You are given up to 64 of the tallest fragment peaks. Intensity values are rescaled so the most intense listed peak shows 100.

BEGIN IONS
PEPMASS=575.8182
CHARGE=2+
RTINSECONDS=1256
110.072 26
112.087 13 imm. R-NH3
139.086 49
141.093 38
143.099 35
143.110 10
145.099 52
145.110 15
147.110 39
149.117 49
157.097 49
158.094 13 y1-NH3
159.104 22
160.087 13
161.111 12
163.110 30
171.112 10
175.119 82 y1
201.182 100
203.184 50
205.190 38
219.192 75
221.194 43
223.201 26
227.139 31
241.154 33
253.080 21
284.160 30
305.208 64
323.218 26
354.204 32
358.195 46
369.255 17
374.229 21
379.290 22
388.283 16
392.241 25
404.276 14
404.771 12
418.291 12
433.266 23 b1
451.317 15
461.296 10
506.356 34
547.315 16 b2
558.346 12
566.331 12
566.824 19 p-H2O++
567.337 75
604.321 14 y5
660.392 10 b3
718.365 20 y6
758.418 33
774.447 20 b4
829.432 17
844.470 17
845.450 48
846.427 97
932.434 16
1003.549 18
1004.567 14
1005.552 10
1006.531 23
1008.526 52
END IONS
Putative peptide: (itraq8)-QNINMAR
P(correct): 0.90
Mods: an iTRAQ 8-plex tag on the N-terminus | Elemental formula: C40[13C]7H83N16[15N]O14S | Theoretical neutral mass: 1149.6231 Da | Precursor mass error: -1.1 ppm | Intensity explained: 12% | Protein: RNA helicase (C7M84_006115, A0A3R7PL42) | Location: 280-286

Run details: Derived from Penaeus vannamei. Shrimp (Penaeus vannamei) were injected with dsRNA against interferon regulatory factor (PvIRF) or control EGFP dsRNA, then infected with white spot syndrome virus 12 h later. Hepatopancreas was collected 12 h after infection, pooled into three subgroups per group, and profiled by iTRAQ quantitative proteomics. Recorded for this sample: material: hepatopancreas; treatment: white spot syndrome virus infection; time: 12 h post infection. Proteolytic enzyme: trypsin. Which instrument? Q Exactive HF.